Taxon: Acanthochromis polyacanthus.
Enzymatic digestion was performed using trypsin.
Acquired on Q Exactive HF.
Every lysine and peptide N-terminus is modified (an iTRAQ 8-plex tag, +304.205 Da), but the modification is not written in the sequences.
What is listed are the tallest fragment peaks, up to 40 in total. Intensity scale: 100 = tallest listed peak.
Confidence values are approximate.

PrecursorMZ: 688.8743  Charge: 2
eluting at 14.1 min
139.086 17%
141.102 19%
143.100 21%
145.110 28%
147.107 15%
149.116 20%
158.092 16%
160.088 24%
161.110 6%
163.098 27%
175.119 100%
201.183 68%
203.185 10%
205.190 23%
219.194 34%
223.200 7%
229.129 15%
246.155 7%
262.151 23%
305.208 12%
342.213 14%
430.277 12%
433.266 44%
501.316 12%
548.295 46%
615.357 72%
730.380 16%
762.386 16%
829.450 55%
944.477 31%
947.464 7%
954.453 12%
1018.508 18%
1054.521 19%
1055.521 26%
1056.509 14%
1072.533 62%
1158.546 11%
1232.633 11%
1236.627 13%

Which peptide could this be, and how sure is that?
QDVDNAALAR
Estimated probability: 99%

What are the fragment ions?
175.12 (y(1)) | 246.16 (y(2)) | 430.28 (y(4)) | 501.32 (y(5)) | 615.36 (y(6)) | 730.38 (y(7)) | 829.45 (y(8)) | 944.48 (y(9)) | 433.27 (b(1)) | 548.30 (b(2)) | 762.39 (b(4)) | 947.46 (b(6)) | 1018.51 (b(7)) | 158.09 (y(1)-NH3) | 229.13 (y(2)-NH3) | 342.21 (y(3)-NH3)